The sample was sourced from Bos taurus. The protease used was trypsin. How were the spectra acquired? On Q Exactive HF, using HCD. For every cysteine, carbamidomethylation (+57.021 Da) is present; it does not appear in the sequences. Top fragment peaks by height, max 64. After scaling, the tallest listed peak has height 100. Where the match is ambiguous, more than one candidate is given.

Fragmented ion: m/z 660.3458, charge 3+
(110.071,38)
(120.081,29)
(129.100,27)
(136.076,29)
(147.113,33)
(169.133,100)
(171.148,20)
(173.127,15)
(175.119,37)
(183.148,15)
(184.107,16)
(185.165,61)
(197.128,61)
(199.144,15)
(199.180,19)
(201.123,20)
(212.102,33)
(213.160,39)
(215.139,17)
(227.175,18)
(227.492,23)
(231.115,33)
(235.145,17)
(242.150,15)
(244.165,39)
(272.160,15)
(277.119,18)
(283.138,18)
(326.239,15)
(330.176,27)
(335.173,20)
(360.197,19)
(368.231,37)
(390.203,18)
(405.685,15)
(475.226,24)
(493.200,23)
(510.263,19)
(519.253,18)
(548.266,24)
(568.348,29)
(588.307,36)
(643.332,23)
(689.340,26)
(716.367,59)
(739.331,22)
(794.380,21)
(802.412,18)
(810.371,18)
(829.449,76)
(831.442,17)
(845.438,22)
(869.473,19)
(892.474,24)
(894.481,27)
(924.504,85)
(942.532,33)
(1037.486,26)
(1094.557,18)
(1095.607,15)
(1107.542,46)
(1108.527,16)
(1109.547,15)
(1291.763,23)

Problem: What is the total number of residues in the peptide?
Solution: Number of residues: 18.

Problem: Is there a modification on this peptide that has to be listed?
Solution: No, there is none to report.

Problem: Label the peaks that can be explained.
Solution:
y7	829.45
y6	716.37
H immonium	110.07
y1	175.12
y5	588.31
y8	942.53
b10	1037.49
y4	475.23
b7	739.33
y3	360.20
b5	510.26
b10^2	519.25
b8	810.37
b8^2	405.69
ATV internal	272.16

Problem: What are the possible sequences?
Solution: HTATVDNANLLLQIDNAR
Posterior probability: 99%

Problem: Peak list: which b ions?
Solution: b5, b7, b8 and b10.

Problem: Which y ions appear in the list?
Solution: y1, y3, y4, y5, y6, y7 and y8.

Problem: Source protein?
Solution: Keratin, type I cytoskeletal 17 (KRT17, A1L595), residues 154 to 171; number of other genes with the same peptide: 1.